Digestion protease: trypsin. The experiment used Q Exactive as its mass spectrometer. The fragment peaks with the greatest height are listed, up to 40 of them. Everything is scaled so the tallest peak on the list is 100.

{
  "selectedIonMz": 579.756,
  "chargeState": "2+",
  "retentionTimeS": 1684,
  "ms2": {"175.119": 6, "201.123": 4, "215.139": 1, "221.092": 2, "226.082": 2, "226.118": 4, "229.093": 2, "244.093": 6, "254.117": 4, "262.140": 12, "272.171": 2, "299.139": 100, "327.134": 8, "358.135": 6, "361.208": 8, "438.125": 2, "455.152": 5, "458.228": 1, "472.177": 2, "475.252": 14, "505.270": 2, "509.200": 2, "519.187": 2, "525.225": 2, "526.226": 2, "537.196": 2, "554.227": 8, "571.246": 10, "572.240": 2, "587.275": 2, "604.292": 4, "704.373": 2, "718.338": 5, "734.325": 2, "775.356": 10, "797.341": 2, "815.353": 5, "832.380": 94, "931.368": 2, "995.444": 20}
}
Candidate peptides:
#1 YYGGNENVDK (99%)
Modified residues: none
Theoretical neutral mass: 1157.4989 Da
Explained intensity: 84%
Bonds covered: 8 of 9
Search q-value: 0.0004
Neutral mass: 1157.497 Da
Order not shown by the fragments: D9-K10
What each peak is:
a2: 299.139
y8: 832.380
y9: 995.444
y4: 475.252
y2: 262.140
parent-NH3(2+): 571.246
y7: 775.356
y3: 361.208
b2: 327.134
int. NE: 244.093
int. NEN: 358.135
y8-NH3: 815.353
y6: 718.338
y5: 604.292
int. GGN: 229.093
int. YG: 221.092
int. NE-H2O: 226.082
y4-NH3: 458.228